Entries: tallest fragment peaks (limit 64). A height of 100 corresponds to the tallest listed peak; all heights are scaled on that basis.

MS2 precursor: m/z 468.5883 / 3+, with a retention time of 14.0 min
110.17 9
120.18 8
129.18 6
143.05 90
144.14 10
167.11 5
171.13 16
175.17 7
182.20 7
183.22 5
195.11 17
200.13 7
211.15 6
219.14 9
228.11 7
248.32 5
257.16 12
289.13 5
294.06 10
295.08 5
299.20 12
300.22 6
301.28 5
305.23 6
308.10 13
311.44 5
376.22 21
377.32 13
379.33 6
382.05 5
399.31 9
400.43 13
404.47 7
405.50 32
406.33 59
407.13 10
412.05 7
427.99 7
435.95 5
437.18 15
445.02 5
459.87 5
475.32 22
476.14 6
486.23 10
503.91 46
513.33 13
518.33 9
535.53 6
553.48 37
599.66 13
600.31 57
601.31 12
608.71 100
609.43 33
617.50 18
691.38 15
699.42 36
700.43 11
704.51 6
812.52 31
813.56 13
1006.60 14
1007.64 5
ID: AVQVGHLVSHSNR (0.99)
Molecular formula: C59H98N22O18; Theoretical neutral mass: 1402.7429 Da; Share of listed intensity explained: 48%; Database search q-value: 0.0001; Organism: Methylorubrum extorquens; Residues the ladder does not order: A1-V2
Assigned peaks: 110.17 H immonium | 143.05 a2 | 171.13 b2 | 175.17 y1 | 257.16 y4^2 | 289.13 y2 | 299.20 b3 | 376.22 y3 | 475.32 y8^2 | 503.91 y9^2 | 513.33 y4 | 553.48 y10^2 | 600.31 y5 | 601.31 y5 13C | 617.50 y11^2 | 699.42 y6 | 700.43 y6 13C | 812.52 y7 | 813.56 y7 13C | 1006.60 y9 | 1007.64 y9 13C

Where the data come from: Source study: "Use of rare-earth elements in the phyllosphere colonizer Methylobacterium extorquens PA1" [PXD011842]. Organism(s): Methylorubrum extorquens PA1. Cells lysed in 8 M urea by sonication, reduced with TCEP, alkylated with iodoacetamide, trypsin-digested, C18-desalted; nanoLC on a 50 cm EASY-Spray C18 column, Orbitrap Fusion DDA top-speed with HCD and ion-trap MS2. The sample: strain: PA1; material: bacterial cells. Cleavage enzyme: trypsin. Spectra were recorded on Orbitrap Fusion using HCD fragmentation. Low-resolution MS/MS; allow 0.5 m/z on fragment masses.